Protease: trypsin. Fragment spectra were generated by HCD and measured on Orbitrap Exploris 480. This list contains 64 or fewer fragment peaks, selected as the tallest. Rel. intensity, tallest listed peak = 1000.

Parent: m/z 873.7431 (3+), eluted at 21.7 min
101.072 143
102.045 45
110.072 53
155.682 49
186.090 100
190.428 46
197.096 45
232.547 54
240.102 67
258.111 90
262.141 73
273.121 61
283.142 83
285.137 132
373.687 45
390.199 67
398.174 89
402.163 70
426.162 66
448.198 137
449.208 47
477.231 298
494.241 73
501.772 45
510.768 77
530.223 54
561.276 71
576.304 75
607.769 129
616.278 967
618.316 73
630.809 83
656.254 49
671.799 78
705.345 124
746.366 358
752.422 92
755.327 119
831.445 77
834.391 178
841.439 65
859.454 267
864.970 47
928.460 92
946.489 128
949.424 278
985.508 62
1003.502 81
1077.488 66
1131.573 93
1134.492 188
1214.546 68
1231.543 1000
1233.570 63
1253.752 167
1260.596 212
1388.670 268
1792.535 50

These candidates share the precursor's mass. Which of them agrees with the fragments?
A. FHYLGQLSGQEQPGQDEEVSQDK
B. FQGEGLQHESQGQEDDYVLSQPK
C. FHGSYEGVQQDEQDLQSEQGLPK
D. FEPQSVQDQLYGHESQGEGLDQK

Choice A, FHYLGQLSGQEQPGQDEEVSQDK.

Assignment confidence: almost certain, 99%
Marked peaks: 262.14 y2, 390.20 y3, 477.23 y4, 576.30 y5, 705.35 y6, 834.39 y7, 949.42 y8, 1077.49 y9, 1134.49 y10, 1231.54 y11, 616.28 y11²⁺, 285.14 b2, 448.20 b3, 561.28 b4, 618.32 b5, 746.37 b6, 373.69 b6²⁺, 859.45 b7, 946.49 b8, 1003.50 b9, 1131.57 b10, 1260.60 b11, 630.81 b11²⁺, 1388.67 b12, 530.22 y9-H2O²⁺, 1214.55 y11-NH3, 607.77 y11-NH3²⁺, 671.80 y12-NH3²⁺, 841.44 b7-H2O, 928.46 b8-H2O, 985.51 b9-H2O, 186.09 internal GQ, 258.11 internal QE, 273.12 internal SGQ, 283.14 internal QPG, 402.16 internal SGQE, 656.25 internal PGQDEE, 101.07 imm. Q, 110.07 imm. H